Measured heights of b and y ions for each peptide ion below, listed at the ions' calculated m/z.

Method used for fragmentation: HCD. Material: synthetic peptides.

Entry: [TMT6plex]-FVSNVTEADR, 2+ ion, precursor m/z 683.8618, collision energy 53
[175.119, 999] "y1"
[290.146, 60] "y2"
[361.183, 160] "y3"
[377.239, 629] "b1"
[476.307, 270] "b2"
[490.226, 30] "y4"
[563.339, 210] "b3"
[591.273, 20] "y5"
[677.382, 270] "b4"
[690.342, 20] "y6"
[776.450, 30] "b5"
[891.417, 10] "y8"

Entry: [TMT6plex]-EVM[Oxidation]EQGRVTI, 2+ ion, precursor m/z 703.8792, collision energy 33
[132.102, 40] "y1"
[233.150, 410] "y2"
[332.218, 100] "y3"
[359.213, 999] "b1"
[458.281, 509] "b2"
[488.319, 50] "y4"
[538.274, 619] "b7²⁺"
[545.341, 110] "y5"
[587.808, 140] "b8²⁺"
[605.317, 220] "b3"
[638.332, 450] "b9²⁺"
[673.399, 699] "y6"
[734.359, 310] "b4"
[802.442, 160] "y7"
[862.418, 110] "b5"
[919.439, 40] "b6"
[949.477, 90] "y8"
[1048.546, 130] "y9"

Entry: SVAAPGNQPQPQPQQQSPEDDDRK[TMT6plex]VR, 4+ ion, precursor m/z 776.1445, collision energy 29
[175.119, 55] "y1"
[187.108, 569] "b2"
[258.145, 833] "b3"
[329.182, 180] "b4"
[339.872, 14] "y6³⁺"
[394.277, 97] "y4²⁺"
[451.790, 111] "y5²⁺"
[453.579, 14] "y9³⁺"
[482.590, 14] "y10³⁺"
[509.304, 125] "y6²⁺"
[566.817, 28] "y7²⁺"
[631.339, 14] "y8²⁺"
[642.999, 305] "y14³⁺"
[679.865, 97] "y9²⁺"
[718.036, 180] "y16³⁺"
[723.381, 180] "y10²⁺"
[725.358, 69] "b8"
[787.410, 111] "y11²⁺"
[787.546, 55] "y4"
[793.073, 166] "y18³⁺"
[851.440, 139] "y12²⁺"
[873.774, 28] "y20³⁺"
[892.781, 55] "y21³⁺"
[902.573, 55] "y5"
[915.469, 28] "y13²⁺"
[925.132, 999] "y22³⁺"
[943.464, 28] "b24³⁺"
[948.811, 69] "y23³⁺"
[950.469, 28] "b10"
[963.995, 874] "y14²⁺"
[972.490, 83] "y24³⁺"
[1017.600, 28] "y6"
[1028.024, 28] "y15²⁺"
[1076.551, 680] "y16²⁺"
[1140.580, 14] "y17²⁺"
[1189.107, 555] "y18²⁺"
[1310.157, 14] "y20²⁺"
[1338.668, 28] "y21²⁺"

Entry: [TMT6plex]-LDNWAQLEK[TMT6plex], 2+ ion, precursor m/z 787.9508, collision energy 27
[343.254, 360] "b1"
[376.276, 699] "y1"
[458.281, 999] "b2"
[505.318, 270] "y2"
[572.324, 180] "b3"
[618.402, 210] "y3"
[746.461, 160] "y4"
[758.403, 170] "b4"
[817.498, 200] "y5"
[829.441, 120] "b5"
[957.499, 90] "b6"
[1003.577, 60] "y6"
[1070.583, 50] "b7"
[1117.620, 180] "y7"
[1199.626, 90] "b8"
[1232.647, 60] "y8"

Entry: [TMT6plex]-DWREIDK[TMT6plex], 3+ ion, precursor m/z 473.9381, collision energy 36
[344.192, 110] "b3²⁺"
[345.197, 629] "b1"
[376.276, 270] "y1"
[408.714, 50] "b4²⁺"
[445.269, 10] "y5²⁺"
[465.256, 20] "b5²⁺"
[491.303, 290] "y2"
[522.769, 200] "b6²⁺"
[531.276, 80] "b2"
[538.309, 999] "y6²⁺"
[604.387, 110] "y3"
[733.429, 110] "y4"

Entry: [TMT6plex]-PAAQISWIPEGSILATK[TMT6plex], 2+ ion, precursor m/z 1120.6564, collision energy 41
[327.223, 20] "b1"
[376.276, 340] "y1"
[398.260, 569] "b2"
[469.297, 659] "b3"
[477.323, 360] "y2"
[548.361, 320] "y3"
[597.356, 999] "b4"
[661.445, 210] "y4"
[710.440, 410] "b5"
[774.529, 50] "y5"
[797.472, 500] "b6"
[861.561, 20] "y6"
[918.582, 80] "y7"
[983.551, 150] "b7"
[1047.625, 10] "y8"
[1096.635, 100] "b8"
[1144.677, 190] "y9"
[1257.762, 20] "y10"

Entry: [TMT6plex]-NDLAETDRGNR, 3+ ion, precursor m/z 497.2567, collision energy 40
[175.119, 340] "y1"
[251.646, 539] "y4²⁺"
[289.162, 20] "y2"
[309.159, 60] "y5²⁺"
[344.213, 130] "b1"
[346.183, 220] "y3"
[359.683, 320] "y6²⁺"
[424.204, 30] "y7²⁺"
[459.240, 999] "b2"
[459.723, 60] "y8²⁺"
[502.284, 60] "y4"
[516.265, 430] "y9²⁺"
[572.324, 360] "b3"
[572.793, 40] "b8²⁺"
[573.779, 60] "y10²⁺"
[601.304, 50] "b9²⁺"
[643.361, 290] "b4"
[658.326, 170] "b10²⁺"
[718.359, 10] "y6"
[772.404, 130] "b5"
[873.452, 10] "b6"
[988.478, 50] "b7"

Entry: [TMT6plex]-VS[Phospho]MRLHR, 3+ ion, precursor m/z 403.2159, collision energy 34
[156.593, 40] "y2²⁺"
[175.119, 999] "y1"
[213.135, 40] "y3²⁺"
[291.185, 40] "y4²⁺"
[312.178, 200] "y2"
[329.239, 30] "b1"
[356.705, 330] "y5²⁺"
[392.193, 30] "b4²⁺"
[425.262, 260] "y3"

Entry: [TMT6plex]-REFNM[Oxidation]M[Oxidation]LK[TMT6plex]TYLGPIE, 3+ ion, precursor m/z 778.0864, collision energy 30
[148.060, 285] "y1"
[261.145, 143] "y2"
[358.197, 999] "y3"
[415.219, 999] "y4"
[515.314, 143] "b2"
[528.303, 143] "y5"
[691.366, 714] "y6"
[770.923, 143] "b8²⁺"
[778.917, 285] "y11²⁺"
[902.978, 285] "b10²⁺"
[959.520, 428] "b11²⁺"
[988.031, 714] "b12²⁺"

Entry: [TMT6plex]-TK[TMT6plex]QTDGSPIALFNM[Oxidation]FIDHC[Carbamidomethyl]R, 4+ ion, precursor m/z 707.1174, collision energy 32
[175.119, 44] "y1"
[236.608, 44] "y3²⁺"
[335.150, 67] "y2"
[424.198, 44] "y6²⁺"
[472.209, 178] "y3"
[497.715, 44] "y7²⁺"
[516.808, 133] "b5²⁺"
[554.737, 89] "y8²⁺"
[587.235, 200] "y4"
[588.835, 377] "b7²⁺"
[628.271, 44] "y9²⁺"
[637.361, 44] "b8²⁺"
[693.903, 466] "b9²⁺"
[700.320, 178] "y5"
[729.422, 999] "b10²⁺"
[785.964, 511] "b11²⁺"
[847.388, 178] "y6"
[859.498, 89] "b12²⁺"
[916.520, 67] "b13²⁺"
[994.423, 44] "y7"
[1108.466, 44] "y8"

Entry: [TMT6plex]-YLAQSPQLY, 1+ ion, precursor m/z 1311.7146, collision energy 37
[182.081, 30] "y1"
[393.234, 999] "b1"
[506.318, 909] "b2"
[520.277, 30] "y4"
[577.355, 869] "b3"
[705.413, 639] "b4"
[792.445, 230] "b5"
[889.498, 10] "b6"
[1017.557, 50] "b7"

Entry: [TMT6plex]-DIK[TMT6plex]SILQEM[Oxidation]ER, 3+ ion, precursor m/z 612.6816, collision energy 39
[175.119, 999] "y1"
[304.162, 200] "y2"
[345.197, 710] "b1"
[408.273, 211] "b3²⁺"
[451.197, 55] "y3"
[451.789, 544] "b4²⁺"
[458.281, 144] "b2"
[508.331, 943] "b5²⁺"
[564.873, 899] "b6²⁺"
[628.903, 888] "b7²⁺"
[693.424, 744] "b8²⁺"
[746.424, 100] "y10²⁺"
[766.942, 89] "b9²⁺"
[821.382, 55] "y6"
[831.463, 55] "b10²⁺"
[1021.498, 22] "y8"
[1128.739, 22] "b6"

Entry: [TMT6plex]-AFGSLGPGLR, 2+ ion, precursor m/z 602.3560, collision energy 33
[175.119, 929] "y1"
[288.203, 50] "y2"
[301.207, 879] "b1"
[442.277, 190] "y4"
[448.276, 350] "b2"
[499.299, 210] "y5"
[505.297, 190] "b3"
[592.329, 569] "b4"
[612.383, 130] "y6"
[699.415, 100] "y7"
[705.413, 519] "b5"
[756.436, 529] "y8"
[762.435, 999] "b6"
[903.505, 719] "y9"
[916.509, 519] "b8"
[1029.593, 350] "b9"